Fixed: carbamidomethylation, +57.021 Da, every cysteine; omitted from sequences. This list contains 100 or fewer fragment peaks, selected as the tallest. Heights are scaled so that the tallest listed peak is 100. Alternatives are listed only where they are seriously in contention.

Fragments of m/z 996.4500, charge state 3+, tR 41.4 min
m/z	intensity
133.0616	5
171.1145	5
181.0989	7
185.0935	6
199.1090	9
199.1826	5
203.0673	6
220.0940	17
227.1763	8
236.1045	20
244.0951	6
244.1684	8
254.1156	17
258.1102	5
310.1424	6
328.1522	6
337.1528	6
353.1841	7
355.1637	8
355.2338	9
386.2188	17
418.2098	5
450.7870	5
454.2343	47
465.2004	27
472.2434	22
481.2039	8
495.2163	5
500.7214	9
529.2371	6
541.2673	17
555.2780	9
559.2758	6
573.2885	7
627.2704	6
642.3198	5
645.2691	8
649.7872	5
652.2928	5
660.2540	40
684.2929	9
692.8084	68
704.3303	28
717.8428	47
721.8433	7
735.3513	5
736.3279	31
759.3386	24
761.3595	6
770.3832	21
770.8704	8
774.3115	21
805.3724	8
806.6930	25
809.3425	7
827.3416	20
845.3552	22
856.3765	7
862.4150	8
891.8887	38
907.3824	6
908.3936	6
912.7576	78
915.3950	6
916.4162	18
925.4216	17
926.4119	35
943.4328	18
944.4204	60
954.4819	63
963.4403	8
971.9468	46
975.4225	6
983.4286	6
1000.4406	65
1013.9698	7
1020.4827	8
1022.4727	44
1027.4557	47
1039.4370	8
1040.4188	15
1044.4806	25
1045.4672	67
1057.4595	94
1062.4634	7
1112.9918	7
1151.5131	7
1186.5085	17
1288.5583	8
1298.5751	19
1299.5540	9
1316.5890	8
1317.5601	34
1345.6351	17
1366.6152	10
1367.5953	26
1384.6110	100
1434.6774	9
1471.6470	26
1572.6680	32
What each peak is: {"133.0616": "y1", "220.0940": "y2", "759.3386": "y7", "1000.4406": "y10", "500.7214": "y10^2+", "1057.4595": "y11", "529.2371": "y11^2+", "1186.5085": "y12", "1384.6110": "y14", "692.8084": "y14^2+", "1471.6470": "y15", "736.3279": "y15^2+", "971.9468": "y20^2+", "1022.4727": "y21^2+", "244.0951": "b3", "645.2691": "b6", "774.3115": "b7", "845.3552": "b8", "944.4204": "b9", "1045.4672": "b10", "1316.5890": "b13", "203.0673": "y2-NH3", "983.4286": "y10-NH3", "1366.6152": "y14-H2O", "1367.5953": "y14-NH3", "684.2929": "y14-NH3^2+", "963.4403": "y20-NH3^2+", "1013.9698": "y21-NH3^2+", "827.3416": "b8-H2O", "926.4119": "b9-H2O", "1027.4557": "b10-H2O", "1298.5751": "b13-H2O", "1299.5540": "b13-NH3", "171.1145": "internal AV", "181.0989": "internal TP-H2O", "185.0935": "internal PS", "199.1090": "internal TP", "258.1102": "internal QE", "310.1424": "internal PTE-H2O", "328.1522": "internal PTE", "472.2434": "internal PSSVT", "559.2758": "internal PSSVTS"}
Potential peptides: {"AN[+0.9840]GSWQEAVTPSSVTSPTEGPGSVHSDTSN": 0.95}
Modified residues: deamidation on N2
Chemical formula: C123H187N35O52
Monoisotopic mass: 2986.3064 Da
Explained intensity: 53%
Bond coverage: 15 of 29
Neutral mass: 2986.328 Da
Order not shown by the fragments: A1-G3, S4-Q6, P11-S13, V14-T15, P17-T18, P21-S23, V24-T28

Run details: Species: Homo sapiens. Fragmentation used: HCD.